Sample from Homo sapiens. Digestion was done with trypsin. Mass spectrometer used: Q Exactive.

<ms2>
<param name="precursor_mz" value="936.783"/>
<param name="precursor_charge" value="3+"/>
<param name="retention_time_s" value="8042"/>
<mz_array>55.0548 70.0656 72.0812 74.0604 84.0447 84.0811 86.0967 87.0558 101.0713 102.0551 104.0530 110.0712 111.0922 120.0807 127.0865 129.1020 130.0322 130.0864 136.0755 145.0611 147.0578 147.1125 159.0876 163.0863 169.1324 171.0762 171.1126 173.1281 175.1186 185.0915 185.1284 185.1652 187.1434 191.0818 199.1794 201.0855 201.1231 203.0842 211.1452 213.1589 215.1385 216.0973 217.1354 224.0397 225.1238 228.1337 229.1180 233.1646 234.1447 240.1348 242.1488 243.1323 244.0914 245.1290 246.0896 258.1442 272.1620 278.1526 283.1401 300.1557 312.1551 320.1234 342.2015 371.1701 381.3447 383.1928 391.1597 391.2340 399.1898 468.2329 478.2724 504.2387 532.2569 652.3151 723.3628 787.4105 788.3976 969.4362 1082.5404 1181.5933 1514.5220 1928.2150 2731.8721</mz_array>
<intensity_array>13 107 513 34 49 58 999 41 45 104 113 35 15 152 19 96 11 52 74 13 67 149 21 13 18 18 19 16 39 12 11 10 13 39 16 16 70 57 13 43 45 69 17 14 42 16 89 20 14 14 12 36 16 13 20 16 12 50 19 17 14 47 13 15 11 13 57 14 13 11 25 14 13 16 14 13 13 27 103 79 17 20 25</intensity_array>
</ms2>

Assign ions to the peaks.
y1 +K	147.1125
y1++	74.0604
y2 +M	278.1526
y3 +L	391.2340
y4 +S	478.2724
y5 +C[+71.0371]	652.3151
y6 +A	723.3628
b1 +[+43.0058]-F	191.0818
b2 +E	320.1234
b3 +A	391.1597
b4 +L	504.2387
b9	969.4362
b10 +L	1082.5404
b11 +V	1181.5933
y1-H2O	129.1020
y1-NH3	130.0864
b7-H2O++	383.1928
a1	163.0863
internal-SG	145.0611
internal-LS-CO	173.1281
internal-AL	185.1284
internal-LV-CO	185.1652
internal-EA	201.0855
internal-LS	201.1231
internal-AM	203.0842
internal-LV	213.1589
internal-EL-CO	215.1385
internal-NT	216.0973
internal-LM-CO	217.1354
internal-EL-H2O	225.1238
internal-VE	229.1180
internal-LSG-H2O	240.1348
internal-EL	243.1323
internal-LM	245.1290
internal-MN	246.0896
internal-LSG	258.1442
internal-DAL	300.1557
internal-LVE	342.2015
imm(V)	72.0812
imm(E-H2O)	84.0447
imm(K-NH3)	84.0811
imm(L/I)	86.0967
imm(N)	87.0558
imm(E)	102.0551
imm(M)	104.0530
imm(H)	110.0712
imm(F)	120.0807

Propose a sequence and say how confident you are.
{"[+43.0058]-FEALAAHDALVELSGAMNTTAC[+71.0371]SLMK": "highly likely, 85%"}

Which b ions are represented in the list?
b1, b2, b3, b4, b9, b10 and b11.

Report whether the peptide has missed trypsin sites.
None were missed.